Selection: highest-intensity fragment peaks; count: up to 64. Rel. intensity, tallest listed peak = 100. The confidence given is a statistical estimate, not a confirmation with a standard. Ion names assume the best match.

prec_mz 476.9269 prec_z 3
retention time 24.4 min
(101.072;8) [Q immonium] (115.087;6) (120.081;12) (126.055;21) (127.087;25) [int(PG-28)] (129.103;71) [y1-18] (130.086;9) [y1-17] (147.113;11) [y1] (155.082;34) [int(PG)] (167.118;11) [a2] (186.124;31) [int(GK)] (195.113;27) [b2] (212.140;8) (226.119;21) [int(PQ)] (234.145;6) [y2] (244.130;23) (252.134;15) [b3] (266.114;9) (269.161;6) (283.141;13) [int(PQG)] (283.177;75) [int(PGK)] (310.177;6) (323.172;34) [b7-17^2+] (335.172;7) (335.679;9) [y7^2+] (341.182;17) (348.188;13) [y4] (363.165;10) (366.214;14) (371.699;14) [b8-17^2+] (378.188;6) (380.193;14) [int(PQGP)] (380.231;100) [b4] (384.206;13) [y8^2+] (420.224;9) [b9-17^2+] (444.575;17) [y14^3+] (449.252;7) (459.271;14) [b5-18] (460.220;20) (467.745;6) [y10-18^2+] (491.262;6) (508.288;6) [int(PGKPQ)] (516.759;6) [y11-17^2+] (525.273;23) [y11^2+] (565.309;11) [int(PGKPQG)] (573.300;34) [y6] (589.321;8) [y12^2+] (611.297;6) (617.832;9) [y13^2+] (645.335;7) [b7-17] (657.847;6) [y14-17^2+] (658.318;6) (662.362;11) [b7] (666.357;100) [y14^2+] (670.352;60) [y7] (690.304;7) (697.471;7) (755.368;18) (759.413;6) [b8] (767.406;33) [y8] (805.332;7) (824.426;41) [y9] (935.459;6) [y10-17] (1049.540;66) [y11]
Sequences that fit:
  PPGKPQGPPPQGGSK 0.99
Modifications: none; Formula: C63H101N19O19; Mass error: +4.7 ppm; Matched intensity: 82%; Bond coverage: 11 of 14; Protein: Basic salivary proline-rich protein 2 (PRB2, P02812); Organism: Homo sapiens; Neutral mass: 1427.759 Da

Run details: The sample comes from Homo sapiens. Experimental condition: material: stimulated saliva; extract: LysC and trypsin digest; method: nano-LC C18 reversed phase, Q Exactive HF, top12 DDA HCD. Fragmentation was done with HCD.